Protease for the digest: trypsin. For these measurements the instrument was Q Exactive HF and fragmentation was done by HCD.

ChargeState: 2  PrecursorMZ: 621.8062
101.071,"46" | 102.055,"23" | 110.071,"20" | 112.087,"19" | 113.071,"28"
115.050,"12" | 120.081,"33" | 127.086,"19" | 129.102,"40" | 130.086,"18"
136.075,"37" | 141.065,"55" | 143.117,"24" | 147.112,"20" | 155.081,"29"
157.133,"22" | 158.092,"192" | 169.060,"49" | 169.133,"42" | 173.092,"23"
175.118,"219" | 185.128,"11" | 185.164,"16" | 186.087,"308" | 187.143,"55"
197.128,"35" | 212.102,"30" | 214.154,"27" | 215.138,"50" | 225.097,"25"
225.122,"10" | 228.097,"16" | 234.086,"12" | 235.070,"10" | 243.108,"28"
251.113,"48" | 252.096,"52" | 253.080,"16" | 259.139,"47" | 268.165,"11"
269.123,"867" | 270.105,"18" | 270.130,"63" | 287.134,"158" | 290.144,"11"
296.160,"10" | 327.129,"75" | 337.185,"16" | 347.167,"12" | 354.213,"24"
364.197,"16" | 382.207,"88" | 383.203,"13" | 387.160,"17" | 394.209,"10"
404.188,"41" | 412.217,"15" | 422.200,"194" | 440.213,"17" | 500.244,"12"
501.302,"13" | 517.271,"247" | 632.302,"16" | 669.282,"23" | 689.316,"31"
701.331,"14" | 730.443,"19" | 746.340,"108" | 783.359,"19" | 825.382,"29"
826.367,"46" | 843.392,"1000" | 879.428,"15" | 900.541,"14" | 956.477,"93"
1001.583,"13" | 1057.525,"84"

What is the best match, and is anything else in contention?
1) NATLPGGDIGGDR	high, 99%

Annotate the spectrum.
y1 at 175.118, y2 at 290.144, y3 at 347.167, y4 at 404.188, y5 at 517.271, y6 at 632.302, y7 at 689.316, y8 at 746.340, y9 at 843.392, y9 2+ at 422.200, y10 at 956.477, y11 at 1057.525, b2 at 186.087, b3 at 287.134, y4-NH3 at 387.160, y5-NH3 at 500.244, y9-H2O at 825.382, y9-NH3 at 826.367, b2-NH3 at 169.060, b3-H2O at 269.123, b3-NH3 at 270.105, b4-H2O at 382.207, a2 at 158.092, a3 at 259.139, internal GG at 115.050, internal PG-CO at 127.086, internal PG at 155.081, internal AT at 173.092, internal TL-CO at 187.143, internal TL-H2O at 197.128, internal PGG at 212.102, internal TL at 215.138, internal LPG at 268.165, internal PGGD at 327.129, internal PGGDI at 440.213, imm(R-NH3) at 112.087

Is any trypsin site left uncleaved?
Count: 0.